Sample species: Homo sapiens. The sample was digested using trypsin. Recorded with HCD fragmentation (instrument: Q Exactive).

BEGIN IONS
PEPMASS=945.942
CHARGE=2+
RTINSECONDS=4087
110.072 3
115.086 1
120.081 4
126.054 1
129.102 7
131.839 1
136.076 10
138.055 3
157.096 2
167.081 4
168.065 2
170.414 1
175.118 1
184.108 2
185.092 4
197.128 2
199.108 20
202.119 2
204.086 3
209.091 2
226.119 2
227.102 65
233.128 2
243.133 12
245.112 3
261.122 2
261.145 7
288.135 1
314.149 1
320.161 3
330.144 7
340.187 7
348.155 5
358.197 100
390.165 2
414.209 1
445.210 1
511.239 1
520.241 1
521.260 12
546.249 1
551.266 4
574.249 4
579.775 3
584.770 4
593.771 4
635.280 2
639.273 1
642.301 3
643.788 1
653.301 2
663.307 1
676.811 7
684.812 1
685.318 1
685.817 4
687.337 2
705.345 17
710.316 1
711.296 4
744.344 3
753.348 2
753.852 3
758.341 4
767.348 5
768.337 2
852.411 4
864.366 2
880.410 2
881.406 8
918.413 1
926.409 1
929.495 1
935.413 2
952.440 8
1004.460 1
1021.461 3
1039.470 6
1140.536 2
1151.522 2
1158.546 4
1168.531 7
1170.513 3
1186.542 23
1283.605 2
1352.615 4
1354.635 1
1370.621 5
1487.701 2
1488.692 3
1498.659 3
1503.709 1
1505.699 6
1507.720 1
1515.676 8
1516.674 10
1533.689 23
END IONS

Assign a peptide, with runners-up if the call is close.
NKGNHC(+57.02)GIASFPSYPEI, firm, 98%

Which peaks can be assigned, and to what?
110.072 → Imm-H
120.081 → Imm-F
136.076 → Imm-Y
157.096 → int(PS-CO)
167.081 → int(PS-H2O)
185.092 → int(PS)
199.108 → int(PE-CO)
209.091 → int(PE-H2O)
226.119 → b2-NH3
227.102 → int(PE)
233.128 → int(YP-CO)
243.133 → y2-H2O
261.122 → int(YP)
261.145 → y2
330.144 → int(PSY-H2O)
340.187 → y3-H2O
348.155 → int(PSY)
358.197 → y3
390.165 → int(YPE)
414.209 → b4
445.210 → int(PSYP)
511.239 → b10-H2O++
520.241 → b10++
521.260 → y4
551.266 → b5
574.249 → int(PSYPE)
584.770 → b11-H2O++
593.771 → b11++
642.301 → b12++
676.811 → b13-H2O++
685.817 → b13++
687.337 → y6-H2O
705.345 → y6
711.296 → b6
758.341 → b14-H2O++
767.348 → b14++
852.411 → y7
881.406 → b8
935.413 → b9-NH3
952.440 → b9
1021.461 → b10-H2O
1039.470 → b10
1158.546 → a11
1168.531 → b11-H2O
1186.542 → b11
1283.605 → b12
1352.615 → b13-H2O
1370.621 → b13
1505.699 → a14
1515.676 → b14-H2O
1516.674 → b14-NH3
1533.689 → b14

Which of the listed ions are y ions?
y2, y3, y4, y6 and y7.

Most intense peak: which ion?
The signal at m/z 358.197 is annotated y3: the last 3 residues (PEI), charge 1+.

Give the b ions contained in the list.
b4, b5, b6, b8, b9, b10, b11, b12, b13 and b14.